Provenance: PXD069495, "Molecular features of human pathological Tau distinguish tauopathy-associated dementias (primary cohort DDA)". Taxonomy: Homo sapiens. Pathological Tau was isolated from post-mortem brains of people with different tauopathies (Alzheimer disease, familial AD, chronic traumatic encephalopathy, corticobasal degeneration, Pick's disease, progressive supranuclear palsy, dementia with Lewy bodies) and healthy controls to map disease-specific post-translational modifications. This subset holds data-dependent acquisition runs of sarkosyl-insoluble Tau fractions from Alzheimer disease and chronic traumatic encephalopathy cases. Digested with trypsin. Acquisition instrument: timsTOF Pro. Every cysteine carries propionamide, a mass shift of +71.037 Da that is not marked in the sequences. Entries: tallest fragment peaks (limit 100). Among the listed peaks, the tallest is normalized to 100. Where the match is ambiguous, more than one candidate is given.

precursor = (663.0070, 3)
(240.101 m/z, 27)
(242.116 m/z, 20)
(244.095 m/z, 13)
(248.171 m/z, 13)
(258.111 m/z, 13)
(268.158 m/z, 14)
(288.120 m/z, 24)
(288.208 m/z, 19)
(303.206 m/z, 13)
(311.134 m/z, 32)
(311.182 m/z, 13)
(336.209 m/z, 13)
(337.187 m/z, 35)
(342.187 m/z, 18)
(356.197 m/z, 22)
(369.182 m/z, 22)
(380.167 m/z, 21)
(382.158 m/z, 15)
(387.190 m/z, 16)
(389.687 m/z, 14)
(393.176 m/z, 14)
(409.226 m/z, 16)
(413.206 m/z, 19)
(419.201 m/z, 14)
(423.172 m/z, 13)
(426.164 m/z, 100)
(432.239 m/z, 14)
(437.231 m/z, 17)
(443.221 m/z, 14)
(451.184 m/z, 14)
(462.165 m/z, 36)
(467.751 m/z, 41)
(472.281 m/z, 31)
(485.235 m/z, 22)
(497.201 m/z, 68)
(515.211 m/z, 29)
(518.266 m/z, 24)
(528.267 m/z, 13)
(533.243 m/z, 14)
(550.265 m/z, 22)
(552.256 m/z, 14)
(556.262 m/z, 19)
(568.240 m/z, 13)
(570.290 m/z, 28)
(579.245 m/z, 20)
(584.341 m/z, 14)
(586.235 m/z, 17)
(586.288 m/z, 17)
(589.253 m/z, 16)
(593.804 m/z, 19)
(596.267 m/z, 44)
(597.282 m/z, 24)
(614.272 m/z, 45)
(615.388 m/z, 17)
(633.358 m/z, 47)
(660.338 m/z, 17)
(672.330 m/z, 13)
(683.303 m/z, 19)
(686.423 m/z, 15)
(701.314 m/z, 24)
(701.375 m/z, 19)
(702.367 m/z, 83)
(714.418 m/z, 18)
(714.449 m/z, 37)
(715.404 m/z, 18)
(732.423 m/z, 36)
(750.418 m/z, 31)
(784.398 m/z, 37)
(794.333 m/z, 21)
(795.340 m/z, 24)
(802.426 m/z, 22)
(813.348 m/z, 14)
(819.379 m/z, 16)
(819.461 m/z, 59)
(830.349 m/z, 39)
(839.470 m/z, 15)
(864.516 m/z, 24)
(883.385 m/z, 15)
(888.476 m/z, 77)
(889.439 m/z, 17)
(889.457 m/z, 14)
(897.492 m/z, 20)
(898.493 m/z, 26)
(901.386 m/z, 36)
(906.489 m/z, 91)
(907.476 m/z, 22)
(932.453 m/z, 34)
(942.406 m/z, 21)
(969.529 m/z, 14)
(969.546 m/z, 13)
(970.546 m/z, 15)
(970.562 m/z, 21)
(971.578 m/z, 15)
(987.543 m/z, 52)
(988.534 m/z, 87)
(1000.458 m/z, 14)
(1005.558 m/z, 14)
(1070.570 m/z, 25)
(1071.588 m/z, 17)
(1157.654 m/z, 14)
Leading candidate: EQAN(-17.03)AVSEAVVSSVNTVATK
Estimated probability: 70%
Fragment matches: 633.358 y6, 732.423 y7, 819.461 y8, 906.489 y9, 1005.558 y10, 258.111 b2, 426.164 b4, 497.201 b5, 596.267 b6, 683.303 b7, 883.385 b9, 714.418 y7-18, 715.404 y7-17, 802.426 y8-17, 888.476 y9-18, 889.457 y9-17, 987.543 y10-18, 988.534 y10-17, 1157.654 y12-18, 240.101 b2-18, 311.134 b3-18, 579.245 b6-17, 794.333 b8-18, 288.120 internal SEA, 387.190 internal AVSE